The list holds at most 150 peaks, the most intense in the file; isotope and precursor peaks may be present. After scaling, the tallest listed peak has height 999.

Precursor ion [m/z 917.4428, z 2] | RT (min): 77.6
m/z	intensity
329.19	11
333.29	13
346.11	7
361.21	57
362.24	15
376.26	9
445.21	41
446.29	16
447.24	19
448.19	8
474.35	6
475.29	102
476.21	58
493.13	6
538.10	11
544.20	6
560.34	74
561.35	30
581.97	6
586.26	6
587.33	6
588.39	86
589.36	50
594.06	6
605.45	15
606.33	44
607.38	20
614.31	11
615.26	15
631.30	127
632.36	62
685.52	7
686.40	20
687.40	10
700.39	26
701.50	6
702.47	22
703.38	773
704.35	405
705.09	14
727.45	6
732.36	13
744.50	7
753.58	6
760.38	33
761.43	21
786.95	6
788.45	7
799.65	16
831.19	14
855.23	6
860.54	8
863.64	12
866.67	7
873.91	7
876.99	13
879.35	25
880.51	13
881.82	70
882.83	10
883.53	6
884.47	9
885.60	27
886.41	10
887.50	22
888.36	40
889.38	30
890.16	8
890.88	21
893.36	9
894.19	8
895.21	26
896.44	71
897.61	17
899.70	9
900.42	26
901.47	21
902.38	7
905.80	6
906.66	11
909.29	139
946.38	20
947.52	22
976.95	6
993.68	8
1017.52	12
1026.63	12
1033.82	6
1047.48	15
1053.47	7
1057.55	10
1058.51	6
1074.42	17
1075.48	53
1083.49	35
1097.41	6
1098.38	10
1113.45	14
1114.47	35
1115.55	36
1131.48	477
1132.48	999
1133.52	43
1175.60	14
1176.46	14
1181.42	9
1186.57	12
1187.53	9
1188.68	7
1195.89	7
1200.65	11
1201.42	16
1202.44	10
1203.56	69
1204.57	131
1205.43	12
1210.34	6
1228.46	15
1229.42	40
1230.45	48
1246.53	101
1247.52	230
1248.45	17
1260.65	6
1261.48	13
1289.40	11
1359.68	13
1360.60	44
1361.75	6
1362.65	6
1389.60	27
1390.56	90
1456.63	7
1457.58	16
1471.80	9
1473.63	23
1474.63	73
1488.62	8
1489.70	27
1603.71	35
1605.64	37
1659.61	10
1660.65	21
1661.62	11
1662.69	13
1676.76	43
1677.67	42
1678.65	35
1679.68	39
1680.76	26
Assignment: (tmt)-MNIN(deam)GQWEGEVNGR (probable)
PTMs: a TMT 6/10/11-plex tag on the N-terminus and deamidation on N4
Theoretical neutral mass: 1832.8678 Da
Explained intensity: 43%
Bonds covered: 7 of 13
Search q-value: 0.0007
Protein match: Crk-like protein (CRKL, P46109)
Location: 269-282
Observed mass: 1832.871 Da
Order taken from the database: G5-Q6, W7-E8, G9-E10, V11-R14
Labelled peaks:
b(1)	361.21
b(1) isotope	362.24
y(4)	445.21
y(4) isotope	446.29
b(2)	475.29
a(3)	560.34
b(3)	588.39
y(6)	631.30
y(6) isotope	632.36
b(4)	703.38
b(4) isotope	704.35
b(6)	888.36
precursor-NH3++	909.29
y(8)	946.38
y(10)-NH3	1114.47
y(10)	1131.48
b(8)	1203.56
y(11)-NH3	1229.42
y(11)	1246.53
b(10)	1389.60
y(13)	1473.63

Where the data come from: This one is from Homo sapiens. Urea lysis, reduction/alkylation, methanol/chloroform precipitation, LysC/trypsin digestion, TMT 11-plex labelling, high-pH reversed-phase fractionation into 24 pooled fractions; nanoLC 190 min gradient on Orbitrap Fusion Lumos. Recorded for this sample: run type: fraction series; strain: Jurkat; material: cells; health: T-cell acute lymphoblastic leukemia cell line; time: 4 hours; tmt channels: vehicle (DMSO) x3, ALV1 1 µM, ALV2 1 µM; fraction: 2. Digestion enzyme: trypsin. The peptide ions were fragmented by CID; the mass spectrometer was Orbitrap Fusion Lumos. Fragments were measured at unit resolution, so match them within 0.5 m/z.